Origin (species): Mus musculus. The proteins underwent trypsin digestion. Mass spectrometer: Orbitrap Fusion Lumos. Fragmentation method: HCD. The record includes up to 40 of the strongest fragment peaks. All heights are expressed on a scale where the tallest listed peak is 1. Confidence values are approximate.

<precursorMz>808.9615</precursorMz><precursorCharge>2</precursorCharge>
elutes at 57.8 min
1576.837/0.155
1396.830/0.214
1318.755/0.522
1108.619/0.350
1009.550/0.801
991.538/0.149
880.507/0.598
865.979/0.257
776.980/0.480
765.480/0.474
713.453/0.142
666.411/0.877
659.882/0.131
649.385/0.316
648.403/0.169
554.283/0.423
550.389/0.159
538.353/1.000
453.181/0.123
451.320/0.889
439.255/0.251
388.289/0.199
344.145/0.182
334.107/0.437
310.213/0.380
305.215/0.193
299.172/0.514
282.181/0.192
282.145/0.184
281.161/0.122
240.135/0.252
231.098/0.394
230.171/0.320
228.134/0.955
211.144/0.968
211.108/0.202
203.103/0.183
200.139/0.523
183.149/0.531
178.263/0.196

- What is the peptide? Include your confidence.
  NLAPLVEDVQSK(tmtpro)
Assignment confidence: secure

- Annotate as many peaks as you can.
  - 183.149: int. PL-CO
- 200.139: a2
- 211.108: b2-NH3
- 211.144: int. PL
- 228.134: b2
- 281.161: b3-H2O
- 282.145: b3-NH3
- 282.181: int. LAP
- 299.172: b3
- 305.215: intact tag
- 310.213: int. PLV
- 344.145: int. VED
- 439.255: int. PLVE
- 451.320: y1
- 538.353: y2
- 554.283: int. PLVED
- 648.403: y3-H2O
- 649.385: y3-NH3
- 659.882: y9++
- 666.411: y3
- 765.480: y4
- 880.507: y5
- 991.538: y6-H2O
- 1009.550: y6
- 1108.619: y7
- 1318.755: y9

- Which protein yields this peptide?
  Apolipoprotein A-IV (Apoa4, P06728), residues 266 to 277.

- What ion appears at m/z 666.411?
  m/z 666.411 represents y3, namely the last 3 residues (QSK), charge 1+.

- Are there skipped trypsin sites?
  Missed sites: 0.

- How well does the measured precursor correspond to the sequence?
  Calculated m/z 808.9626 implies an error of -1.3 ppm.